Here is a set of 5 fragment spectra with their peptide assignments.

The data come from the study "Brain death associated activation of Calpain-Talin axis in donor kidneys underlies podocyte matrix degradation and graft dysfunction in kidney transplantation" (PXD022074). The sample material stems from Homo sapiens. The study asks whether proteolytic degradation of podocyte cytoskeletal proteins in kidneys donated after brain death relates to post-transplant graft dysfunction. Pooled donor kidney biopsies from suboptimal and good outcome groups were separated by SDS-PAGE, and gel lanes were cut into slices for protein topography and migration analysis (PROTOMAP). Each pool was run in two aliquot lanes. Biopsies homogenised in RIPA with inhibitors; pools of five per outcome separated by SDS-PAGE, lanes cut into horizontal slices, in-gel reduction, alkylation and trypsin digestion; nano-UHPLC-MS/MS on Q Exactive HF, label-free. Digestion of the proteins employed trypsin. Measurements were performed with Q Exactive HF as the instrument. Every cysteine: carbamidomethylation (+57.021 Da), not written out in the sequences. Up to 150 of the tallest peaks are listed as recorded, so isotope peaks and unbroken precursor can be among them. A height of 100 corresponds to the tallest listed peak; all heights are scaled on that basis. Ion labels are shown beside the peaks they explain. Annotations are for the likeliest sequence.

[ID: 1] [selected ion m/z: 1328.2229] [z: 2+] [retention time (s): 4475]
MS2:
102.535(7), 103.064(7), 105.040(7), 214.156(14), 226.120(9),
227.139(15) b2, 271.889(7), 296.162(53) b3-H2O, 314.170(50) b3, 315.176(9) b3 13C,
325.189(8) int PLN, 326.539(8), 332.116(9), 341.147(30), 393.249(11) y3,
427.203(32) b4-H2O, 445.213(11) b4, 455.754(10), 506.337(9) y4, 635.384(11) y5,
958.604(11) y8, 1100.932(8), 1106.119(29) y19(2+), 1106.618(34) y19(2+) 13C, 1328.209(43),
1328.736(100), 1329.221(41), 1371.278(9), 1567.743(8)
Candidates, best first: {"[+42.0106]-ALSMPLNGLKEEDKEPLIELFVK": 0.90}

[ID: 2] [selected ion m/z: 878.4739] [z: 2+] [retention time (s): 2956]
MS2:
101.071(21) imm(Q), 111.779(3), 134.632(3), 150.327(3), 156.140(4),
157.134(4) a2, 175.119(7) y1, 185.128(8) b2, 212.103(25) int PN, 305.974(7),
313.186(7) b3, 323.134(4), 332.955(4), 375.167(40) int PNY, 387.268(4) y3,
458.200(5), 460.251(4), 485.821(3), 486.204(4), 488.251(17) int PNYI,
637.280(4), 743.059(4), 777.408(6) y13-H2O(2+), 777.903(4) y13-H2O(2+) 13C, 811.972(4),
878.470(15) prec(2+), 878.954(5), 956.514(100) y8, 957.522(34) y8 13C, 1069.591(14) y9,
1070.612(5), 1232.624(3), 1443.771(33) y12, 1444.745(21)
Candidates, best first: {"IAQPNYIPTQQDVLR": 0.90}

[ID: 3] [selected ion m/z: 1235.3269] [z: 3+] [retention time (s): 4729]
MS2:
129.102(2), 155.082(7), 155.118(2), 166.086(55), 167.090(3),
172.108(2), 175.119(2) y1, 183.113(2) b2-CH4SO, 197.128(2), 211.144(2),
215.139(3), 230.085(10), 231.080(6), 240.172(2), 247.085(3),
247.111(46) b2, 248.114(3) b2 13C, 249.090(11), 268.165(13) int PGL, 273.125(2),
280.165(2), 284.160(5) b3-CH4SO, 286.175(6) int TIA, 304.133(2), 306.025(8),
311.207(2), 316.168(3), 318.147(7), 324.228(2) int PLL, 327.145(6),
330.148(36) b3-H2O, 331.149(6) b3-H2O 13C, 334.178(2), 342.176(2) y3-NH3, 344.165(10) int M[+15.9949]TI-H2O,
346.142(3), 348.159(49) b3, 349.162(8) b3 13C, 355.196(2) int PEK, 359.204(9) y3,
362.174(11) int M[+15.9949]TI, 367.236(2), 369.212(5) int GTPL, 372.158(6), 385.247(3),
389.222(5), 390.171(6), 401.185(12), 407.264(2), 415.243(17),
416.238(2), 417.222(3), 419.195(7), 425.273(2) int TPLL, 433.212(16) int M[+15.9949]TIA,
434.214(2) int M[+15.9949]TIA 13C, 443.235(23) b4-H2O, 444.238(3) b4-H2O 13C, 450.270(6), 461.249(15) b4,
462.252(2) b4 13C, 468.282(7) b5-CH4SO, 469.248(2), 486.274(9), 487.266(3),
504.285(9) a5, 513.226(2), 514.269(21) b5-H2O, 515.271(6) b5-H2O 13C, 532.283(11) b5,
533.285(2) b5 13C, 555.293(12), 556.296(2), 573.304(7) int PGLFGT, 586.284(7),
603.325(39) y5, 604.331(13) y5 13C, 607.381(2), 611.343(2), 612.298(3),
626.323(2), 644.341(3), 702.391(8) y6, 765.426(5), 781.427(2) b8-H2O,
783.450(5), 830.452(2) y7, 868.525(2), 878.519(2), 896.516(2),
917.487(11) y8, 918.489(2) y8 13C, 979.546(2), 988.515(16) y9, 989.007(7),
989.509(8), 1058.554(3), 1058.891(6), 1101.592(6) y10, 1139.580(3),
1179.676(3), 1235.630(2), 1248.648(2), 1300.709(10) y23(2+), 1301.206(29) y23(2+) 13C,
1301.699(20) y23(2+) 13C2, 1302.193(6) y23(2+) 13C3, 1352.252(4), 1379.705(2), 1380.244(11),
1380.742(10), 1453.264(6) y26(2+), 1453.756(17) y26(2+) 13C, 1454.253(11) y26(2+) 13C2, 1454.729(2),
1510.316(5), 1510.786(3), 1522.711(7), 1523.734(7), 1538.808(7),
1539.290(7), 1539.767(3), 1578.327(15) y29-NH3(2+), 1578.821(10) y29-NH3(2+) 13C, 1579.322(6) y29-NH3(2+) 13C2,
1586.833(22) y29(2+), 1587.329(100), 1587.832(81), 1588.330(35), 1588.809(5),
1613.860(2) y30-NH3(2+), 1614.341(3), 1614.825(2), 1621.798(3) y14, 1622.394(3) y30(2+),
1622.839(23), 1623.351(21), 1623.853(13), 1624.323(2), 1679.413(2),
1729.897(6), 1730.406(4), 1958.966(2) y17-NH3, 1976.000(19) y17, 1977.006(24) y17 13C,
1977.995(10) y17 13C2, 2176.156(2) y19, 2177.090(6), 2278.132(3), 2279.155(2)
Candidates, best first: {"VM[+15.9949]TIAPGLFGTPLLTSLPEKVCNFLASQVPFPSR": 0.90}

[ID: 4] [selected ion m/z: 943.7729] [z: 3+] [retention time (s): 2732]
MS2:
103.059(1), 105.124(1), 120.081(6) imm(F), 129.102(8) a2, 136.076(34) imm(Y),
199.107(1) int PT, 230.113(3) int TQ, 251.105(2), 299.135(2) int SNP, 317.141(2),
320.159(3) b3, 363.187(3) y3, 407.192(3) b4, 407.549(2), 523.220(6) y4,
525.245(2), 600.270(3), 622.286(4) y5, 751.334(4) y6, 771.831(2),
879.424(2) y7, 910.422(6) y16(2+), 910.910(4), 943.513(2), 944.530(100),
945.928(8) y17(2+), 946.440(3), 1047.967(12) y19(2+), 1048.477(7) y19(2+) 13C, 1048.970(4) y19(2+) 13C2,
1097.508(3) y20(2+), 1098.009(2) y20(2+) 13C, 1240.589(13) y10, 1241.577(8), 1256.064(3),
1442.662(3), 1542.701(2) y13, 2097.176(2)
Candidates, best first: {"GVYSTQVGFAGGYTSNPTYKEVCSEK": 0.99}

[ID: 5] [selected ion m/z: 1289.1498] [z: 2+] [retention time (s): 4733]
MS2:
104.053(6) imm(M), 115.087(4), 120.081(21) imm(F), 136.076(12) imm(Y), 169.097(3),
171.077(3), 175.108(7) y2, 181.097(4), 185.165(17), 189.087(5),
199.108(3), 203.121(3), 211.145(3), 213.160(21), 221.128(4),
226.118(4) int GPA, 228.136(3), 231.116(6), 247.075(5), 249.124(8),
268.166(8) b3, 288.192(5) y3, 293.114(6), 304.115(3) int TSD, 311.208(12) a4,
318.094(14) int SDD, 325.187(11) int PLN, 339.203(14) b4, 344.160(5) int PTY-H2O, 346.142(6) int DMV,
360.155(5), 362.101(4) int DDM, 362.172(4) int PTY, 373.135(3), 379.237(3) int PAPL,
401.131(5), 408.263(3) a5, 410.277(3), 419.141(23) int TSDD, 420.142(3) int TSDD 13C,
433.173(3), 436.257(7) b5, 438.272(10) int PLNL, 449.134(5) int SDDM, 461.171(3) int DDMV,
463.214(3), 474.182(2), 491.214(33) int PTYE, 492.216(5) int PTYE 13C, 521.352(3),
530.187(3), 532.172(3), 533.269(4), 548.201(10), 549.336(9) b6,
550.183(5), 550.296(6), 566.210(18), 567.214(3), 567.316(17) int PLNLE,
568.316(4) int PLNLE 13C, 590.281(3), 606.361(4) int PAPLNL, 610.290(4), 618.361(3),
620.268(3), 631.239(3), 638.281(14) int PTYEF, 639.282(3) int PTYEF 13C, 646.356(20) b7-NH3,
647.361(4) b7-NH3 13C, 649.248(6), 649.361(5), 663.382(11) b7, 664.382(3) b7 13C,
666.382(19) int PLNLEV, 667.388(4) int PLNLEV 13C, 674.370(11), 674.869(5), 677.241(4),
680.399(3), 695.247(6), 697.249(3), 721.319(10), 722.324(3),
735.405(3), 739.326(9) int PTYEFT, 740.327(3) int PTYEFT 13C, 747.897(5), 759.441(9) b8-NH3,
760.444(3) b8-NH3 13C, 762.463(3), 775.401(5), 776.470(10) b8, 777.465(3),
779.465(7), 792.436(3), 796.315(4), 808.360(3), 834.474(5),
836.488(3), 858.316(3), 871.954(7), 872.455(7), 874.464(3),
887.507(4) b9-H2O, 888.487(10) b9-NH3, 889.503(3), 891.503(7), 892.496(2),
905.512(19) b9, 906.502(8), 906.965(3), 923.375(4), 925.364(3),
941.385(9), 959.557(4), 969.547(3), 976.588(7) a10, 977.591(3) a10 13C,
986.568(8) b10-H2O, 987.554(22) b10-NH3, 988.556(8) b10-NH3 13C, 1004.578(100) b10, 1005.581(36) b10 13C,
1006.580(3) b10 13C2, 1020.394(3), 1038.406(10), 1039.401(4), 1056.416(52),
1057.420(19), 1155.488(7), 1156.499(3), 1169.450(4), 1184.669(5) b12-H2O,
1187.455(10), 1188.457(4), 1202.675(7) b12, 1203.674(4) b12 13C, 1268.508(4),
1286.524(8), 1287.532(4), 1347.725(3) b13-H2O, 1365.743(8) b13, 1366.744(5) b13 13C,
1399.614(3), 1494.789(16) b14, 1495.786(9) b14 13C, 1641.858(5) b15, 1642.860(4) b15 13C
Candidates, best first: {"LGPAPLNLEVPTYEFTSDDMVIVG": 0.99}